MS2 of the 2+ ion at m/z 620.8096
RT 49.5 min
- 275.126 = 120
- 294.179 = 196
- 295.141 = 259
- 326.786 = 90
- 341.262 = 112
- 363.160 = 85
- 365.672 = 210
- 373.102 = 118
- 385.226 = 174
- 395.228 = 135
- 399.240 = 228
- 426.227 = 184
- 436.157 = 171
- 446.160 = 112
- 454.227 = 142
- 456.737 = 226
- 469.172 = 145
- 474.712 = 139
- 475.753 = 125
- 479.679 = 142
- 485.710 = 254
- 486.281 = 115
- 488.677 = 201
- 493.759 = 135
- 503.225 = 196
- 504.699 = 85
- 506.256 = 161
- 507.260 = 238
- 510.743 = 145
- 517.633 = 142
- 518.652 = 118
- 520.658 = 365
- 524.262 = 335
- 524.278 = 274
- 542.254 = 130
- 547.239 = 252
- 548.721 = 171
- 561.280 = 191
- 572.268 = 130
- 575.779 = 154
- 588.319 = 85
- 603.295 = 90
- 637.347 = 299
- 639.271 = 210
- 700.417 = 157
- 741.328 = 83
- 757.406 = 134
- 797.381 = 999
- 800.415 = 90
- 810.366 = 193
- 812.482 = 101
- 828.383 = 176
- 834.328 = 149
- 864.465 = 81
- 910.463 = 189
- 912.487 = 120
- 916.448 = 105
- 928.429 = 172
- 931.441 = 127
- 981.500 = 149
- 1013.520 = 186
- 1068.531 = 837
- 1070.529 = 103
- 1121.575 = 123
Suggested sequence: TAGTIC(cam)LETFK [high, 99%]
Mods: carbamidomethylation on C6; Formula: C54H89N13O18S; Calculated mass: 1239.6169 Da; Explained intensity: 32%; Cleavages seen: 8 of 10; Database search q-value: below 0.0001; Precursor neutral mass: 1239.605 Da
Explained peaks:
- 275.126 = 120 <?>
- 294.179 = 196 <y2>
- 295.141 = 259 <?>
- 326.786 = 90 <?>
- 341.262 = 112 <?>
- 363.160 = 85 <?>
- 365.672 = 210 <?>
- 373.102 = 118 <?>
- 385.226 = 174 <?>
- 395.228 = 135 <y3>
- 399.240 = 228 <?>
- 426.227 = 184 <b5-H2O>
- 436.157 = 171 <?>
- 446.160 = 112 <?>
- 454.227 = 142 <?>
- 456.737 = 226 <?>
- 469.172 = 145 <?>
- 474.712 = 139 <?>
- 475.753 = 125 <?>
- 479.679 = 142 <?>
- 485.710 = 254 <?>
- 486.281 = 115 <?>
- 488.677 = 201 <?>
- 493.759 = 135 <?>
- 503.225 = 196 <?>
- 504.699 = 85 <?>
- 506.256 = 161 <y8(2+)>
- 507.260 = 238 <?>
- 510.743 = 145 <?>
- 517.633 = 142 <?>
- 518.652 = 118 <?>
- 520.658 = 365 <?>
- 524.262 = 335 <?>
- 524.278 = 274 <y4>
- 542.254 = 130 <?>
- 547.239 = 252 <?>
- 548.721 = 171 <?>
- 561.280 = 191 <y10-H2O(2+)>
- 572.268 = 130 <?>
- 575.779 = 154 <?>
- 588.319 = 85 <?>
- 603.295 = 90 <?>
- 637.347 = 299 <y5>
- 639.271 = 210 <?>
- 700.417 = 157 <?>
- 741.328 = 83 <?>
- 757.406 = 134 <?>
- 797.381 = 999 <y6>
- 800.415 = 90 <?>
- 810.366 = 193 <?>
- 812.482 = 101 <?>
- 828.383 = 176 <b8-H2O>
- 834.328 = 149 <?>
- 864.465 = 81 <?>
- 910.463 = 189 <y7>
- 912.487 = 120 <?>
- 916.448 = 105 <?>
- 928.429 = 172 <?>
- 931.441 = 127 <?>
- 981.500 = 149 <?>
- 1013.520 = 186 <?>
- 1068.531 = 837 <y9>
- 1070.529 = 103 <?>
- 1121.575 = 123 <y10-H2O>

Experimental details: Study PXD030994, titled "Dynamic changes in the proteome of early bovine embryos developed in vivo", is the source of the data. Organism(s): Bos taurus. Sample details: strain: Holstein (donor dams); material: pooled embryos; setting: developed in vivo; time: blastocyst. Protease: trypsin. Mass spectrometer: timsTOF Pro.